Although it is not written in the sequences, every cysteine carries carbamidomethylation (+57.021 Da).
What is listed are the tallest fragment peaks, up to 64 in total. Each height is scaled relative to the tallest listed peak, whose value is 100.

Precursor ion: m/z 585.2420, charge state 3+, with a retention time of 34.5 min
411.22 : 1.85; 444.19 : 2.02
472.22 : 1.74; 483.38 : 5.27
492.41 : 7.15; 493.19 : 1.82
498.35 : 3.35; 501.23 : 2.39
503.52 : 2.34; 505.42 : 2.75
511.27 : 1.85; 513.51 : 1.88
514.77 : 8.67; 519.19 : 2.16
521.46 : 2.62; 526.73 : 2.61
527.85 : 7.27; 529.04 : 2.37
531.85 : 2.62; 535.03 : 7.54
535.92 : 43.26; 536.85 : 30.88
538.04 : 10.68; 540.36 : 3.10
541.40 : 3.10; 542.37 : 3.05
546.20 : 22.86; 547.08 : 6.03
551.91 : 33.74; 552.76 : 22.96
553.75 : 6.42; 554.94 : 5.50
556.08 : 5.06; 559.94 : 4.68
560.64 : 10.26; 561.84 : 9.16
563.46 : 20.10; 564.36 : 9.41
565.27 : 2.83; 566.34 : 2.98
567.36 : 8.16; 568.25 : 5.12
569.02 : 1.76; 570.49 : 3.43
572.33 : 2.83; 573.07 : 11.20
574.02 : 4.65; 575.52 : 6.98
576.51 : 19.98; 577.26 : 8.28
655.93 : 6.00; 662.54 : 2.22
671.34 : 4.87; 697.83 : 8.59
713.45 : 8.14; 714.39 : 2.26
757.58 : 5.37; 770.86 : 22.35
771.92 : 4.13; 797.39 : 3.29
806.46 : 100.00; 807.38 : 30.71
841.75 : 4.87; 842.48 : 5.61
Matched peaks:
713.45: y12^2
770.86: y13^2 +D
806.46: y14^2 +A
444.19: b5
501.23: b6 +G
576.51: b11^2
567.36: b11-18^2
Candidate peptides:
  AAADDGEEPKS[Phospho]EPETK (favoured)
  AAADDGEEPKSEPET[Phospho]K (outside chance)
Neutral mass: 1752.704 Da

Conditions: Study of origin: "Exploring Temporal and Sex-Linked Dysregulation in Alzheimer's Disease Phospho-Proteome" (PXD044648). The sample material stems from Mus musculus. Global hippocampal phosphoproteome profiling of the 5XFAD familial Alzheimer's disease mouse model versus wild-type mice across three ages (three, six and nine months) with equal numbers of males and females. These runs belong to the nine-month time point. The peptides result from digestion with trypsin. How were the spectra acquired? On LTQ Orbitrap Elite, using CID. Fragment m/z values are accurate only to about 0.5.